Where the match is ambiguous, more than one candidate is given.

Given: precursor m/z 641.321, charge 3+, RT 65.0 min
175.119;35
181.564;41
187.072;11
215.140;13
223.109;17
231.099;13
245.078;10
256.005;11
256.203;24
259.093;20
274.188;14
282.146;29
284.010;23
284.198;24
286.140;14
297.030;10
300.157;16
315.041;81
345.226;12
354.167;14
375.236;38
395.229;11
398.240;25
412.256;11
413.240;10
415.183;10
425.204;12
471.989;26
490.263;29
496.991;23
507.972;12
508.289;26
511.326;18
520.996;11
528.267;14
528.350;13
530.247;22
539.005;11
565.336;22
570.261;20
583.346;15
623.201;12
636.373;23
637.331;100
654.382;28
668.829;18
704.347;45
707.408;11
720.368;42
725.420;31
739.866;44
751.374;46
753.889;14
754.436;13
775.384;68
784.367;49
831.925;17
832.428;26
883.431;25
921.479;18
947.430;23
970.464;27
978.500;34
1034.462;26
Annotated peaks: 175.119 [y1] | 375.236 [y3] | 490.263 [y4] | 637.331 [y5] | 784.367 [y6] | 947.430 [y7] | 1034.462 [y8] | 300.157 [b2] | 413.240 [b3] | 583.346 [b4] | 654.382 [b5] | 725.420 [b6] | 720.368 [y6-CH4SO] | 883.431 [y7-CH4SO] | 970.464 [y8-CH4SO] | 282.146 [b2-H2O] | 395.229 [b3-H2O] | 565.336 [b4-H2O] | 636.373 [b5-H2O] | 707.408 [b6-H2O]
Putative IDs:
#1 EK(+42.01)LK(+42.01)AAYSYM(+15.99)FDSLR 0.85
Calculated mass: 1920.9292 Da
Bond coverage: 12 of 14
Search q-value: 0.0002
Measured neutral mass: 1920.941 Da
Order not shown by the fragments: E1-K2, S13-L14

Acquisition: The biological source of the sample is Saccharomyces cerevisiae. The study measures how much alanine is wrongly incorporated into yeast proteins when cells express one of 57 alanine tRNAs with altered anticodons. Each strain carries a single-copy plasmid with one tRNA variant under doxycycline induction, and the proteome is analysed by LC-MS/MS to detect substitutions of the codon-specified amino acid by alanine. Experimental condition: material: cells; medium: medium lacking leucine and uracil. Digested with trypsin. MS instrument: Orbitrap Eclipse | fragmentation: HCD.